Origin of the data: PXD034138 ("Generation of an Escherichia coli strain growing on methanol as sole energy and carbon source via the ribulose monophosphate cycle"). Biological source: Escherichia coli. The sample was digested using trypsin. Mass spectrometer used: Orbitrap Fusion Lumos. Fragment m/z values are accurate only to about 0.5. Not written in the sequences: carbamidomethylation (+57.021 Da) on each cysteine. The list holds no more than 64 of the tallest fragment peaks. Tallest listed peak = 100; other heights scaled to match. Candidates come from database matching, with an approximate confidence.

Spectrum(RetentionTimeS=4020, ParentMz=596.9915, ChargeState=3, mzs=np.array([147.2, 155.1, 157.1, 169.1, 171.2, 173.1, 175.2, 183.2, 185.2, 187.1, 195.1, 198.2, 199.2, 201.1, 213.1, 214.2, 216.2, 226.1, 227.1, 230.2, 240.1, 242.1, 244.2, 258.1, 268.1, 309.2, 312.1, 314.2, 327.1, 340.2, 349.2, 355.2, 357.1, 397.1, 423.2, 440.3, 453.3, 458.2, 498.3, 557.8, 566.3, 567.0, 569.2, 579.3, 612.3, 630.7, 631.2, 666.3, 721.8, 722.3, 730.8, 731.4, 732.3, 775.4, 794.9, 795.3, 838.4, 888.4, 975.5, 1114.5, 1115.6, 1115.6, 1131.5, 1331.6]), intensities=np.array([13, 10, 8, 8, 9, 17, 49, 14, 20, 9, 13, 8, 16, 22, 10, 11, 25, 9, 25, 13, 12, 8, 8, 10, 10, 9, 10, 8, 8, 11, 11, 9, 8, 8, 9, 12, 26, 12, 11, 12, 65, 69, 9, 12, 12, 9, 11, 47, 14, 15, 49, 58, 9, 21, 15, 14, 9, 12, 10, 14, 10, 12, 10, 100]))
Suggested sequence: LSKEAEPEIYNAIRR
Certainty: confident, 99%
Calculated monoisotopic mass: 1787.9530 Da
Precursor mass error: -0.2 ppm
Bonds covered: 9 of 14
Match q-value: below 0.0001
Protein: Phosphoenolpyruvate carboxykinase (ATP) (pckA, Q8X733)
Organism: Escherichia coli
Precursor neutral mass: 1787.953 Da
Ion assignments: 175.2 y1; 258.1 y4 2+; 453.3 y7 2+; 1131.5 y9; 566.3 y9 2+; 631.2 y10 2+; 1331.6 y11; 666.3 y11 2+; 730.8 y12 2+; 794.9 y13 2+; 838.4 y14 2+; 201.1 b2; 458.2 b4; 157.1 y1-H2O; 314.2 y2-NH3; 498.3 y4-NH3; 612.3 y5-NH3; 775.4 y6-NH3; 183.2 b2-H2O; 312.1 b3-NH3; 173.1 a2